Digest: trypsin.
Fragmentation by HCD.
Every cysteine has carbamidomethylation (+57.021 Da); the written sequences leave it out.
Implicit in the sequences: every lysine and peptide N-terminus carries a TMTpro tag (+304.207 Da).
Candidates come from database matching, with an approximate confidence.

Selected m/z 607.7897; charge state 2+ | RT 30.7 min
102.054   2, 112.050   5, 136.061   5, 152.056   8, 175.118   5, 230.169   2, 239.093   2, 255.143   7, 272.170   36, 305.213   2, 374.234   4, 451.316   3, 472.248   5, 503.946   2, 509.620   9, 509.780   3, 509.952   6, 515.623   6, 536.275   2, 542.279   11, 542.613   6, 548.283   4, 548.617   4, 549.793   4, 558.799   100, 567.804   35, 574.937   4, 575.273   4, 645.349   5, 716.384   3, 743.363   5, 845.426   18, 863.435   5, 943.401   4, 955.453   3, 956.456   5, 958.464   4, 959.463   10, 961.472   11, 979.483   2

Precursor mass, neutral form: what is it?
1213.565 Da, calculated as (m/z − 1.00728) × 2.

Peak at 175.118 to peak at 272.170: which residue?
The spacing comes out at 97.052. That corresponds to proline (P), residue mass 97.053.

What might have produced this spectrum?
S[Phospho]AAEAEPR, 0.99

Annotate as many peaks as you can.
| m/z | ion |
|---|---|
| 175.12 | y1 |
| 272.17 | y2 |
| 472.25 | y4 |
| 743.36 | y7 |
| 943.40 | b6 |
| 255.14 | y2-NH3 |
| 645.35 | b4-H3PO4 |
| 716.38 | b5-H3PO4 |
| 845.43 | b6-H3PO4 |
| 558.80 | precursor-H3PO4^2 |
| 102.05 | Imm-E |
| 305.21 | intact tag |

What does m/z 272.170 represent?
The peak at m/z 272.170 is the ion y2, which here means the last 2 residues (PR), charge 1+.